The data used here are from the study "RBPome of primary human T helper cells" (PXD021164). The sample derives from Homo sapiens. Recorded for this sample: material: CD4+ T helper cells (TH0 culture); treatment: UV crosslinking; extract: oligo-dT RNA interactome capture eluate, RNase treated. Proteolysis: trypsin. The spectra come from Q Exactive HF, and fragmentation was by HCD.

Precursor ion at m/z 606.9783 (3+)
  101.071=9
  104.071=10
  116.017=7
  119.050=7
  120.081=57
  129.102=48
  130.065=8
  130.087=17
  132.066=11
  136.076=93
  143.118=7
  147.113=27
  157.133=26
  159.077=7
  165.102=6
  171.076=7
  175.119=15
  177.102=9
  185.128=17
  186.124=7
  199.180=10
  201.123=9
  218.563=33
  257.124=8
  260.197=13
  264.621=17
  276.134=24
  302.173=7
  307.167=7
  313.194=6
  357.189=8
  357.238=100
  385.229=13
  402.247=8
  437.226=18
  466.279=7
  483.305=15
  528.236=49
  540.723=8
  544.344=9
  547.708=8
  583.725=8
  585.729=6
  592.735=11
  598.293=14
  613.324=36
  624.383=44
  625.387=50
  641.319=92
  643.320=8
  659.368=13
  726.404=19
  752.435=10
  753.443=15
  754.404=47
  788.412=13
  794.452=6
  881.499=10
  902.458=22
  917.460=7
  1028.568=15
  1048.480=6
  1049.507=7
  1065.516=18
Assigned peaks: y1 +K 147.113 | y2 +I 260.197 | y5 +NGI 544.344 | y6 +D 659.368 | y7 +E 788.412 | y8 +N 902.458 | y9 +Y 1065.516 | b4 528.236 | b4++ 264.621 | b5 +I 641.319 | b6 +I 754.404 | b7 +Y 917.460 | y1-H2O 129.102 | y1-NH3 130.087 | y9-NH3 1048.480 | a5 613.324 | a6 726.404 | Y immonium 136.076
What it could be:
1) [Carbamidomethyl]-RGPC[Carbamidomethyl]IIYNEDNGIIK (confidence 70%)
2) anything else (confidence 30%)
Measured neutral mass: 1817.913 Da